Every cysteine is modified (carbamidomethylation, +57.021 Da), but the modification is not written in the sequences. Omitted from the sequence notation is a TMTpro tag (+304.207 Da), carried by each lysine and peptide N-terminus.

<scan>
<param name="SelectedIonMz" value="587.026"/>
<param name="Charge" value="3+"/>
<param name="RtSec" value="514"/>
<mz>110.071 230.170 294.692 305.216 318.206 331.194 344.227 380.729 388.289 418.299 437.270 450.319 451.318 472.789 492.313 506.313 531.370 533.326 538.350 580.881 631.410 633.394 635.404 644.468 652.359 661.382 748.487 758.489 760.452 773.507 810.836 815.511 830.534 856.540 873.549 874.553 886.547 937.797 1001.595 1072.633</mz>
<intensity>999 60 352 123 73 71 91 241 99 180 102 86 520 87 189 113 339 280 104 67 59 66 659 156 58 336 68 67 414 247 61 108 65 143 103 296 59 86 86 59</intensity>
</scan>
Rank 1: LDQVIAGAVHK, very high, 99%
Modified residues: only the fixed ones | Elemental formula: C67[13C]14H137N17[15N]4O21 | Intensity explained: 52% | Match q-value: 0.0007 | Protein's organism: Homo sapiens
Annotated peaks: Imm-H 110.071; y2++ 294.692; cleaved tag 305.216; y3++ 344.227; b1 418.299; y1 451.318; b2 533.326; a3 633.394; b3 661.382; y4 758.489; b4 760.452; y5 815.511; b5 873.549; y6 886.547; b7 1001.595; b8 1072.633
Apparently also in the isolation window: LLLETHLPSK (3+), giving y2 538.350; y3 635.404; b3 644.468; y4 748.487; b4 773.507; b5 874.553

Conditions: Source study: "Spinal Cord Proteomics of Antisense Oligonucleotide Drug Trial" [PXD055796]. Sample origin: Homo sapiens. Sample details: run type: fraction series; material: spinal cord tissue; extract: high-pH reversed-phase peptide fraction; fraction: 24. Proteolysis was carried out with trypsin. Instrument: Orbitrap Astral, HCD.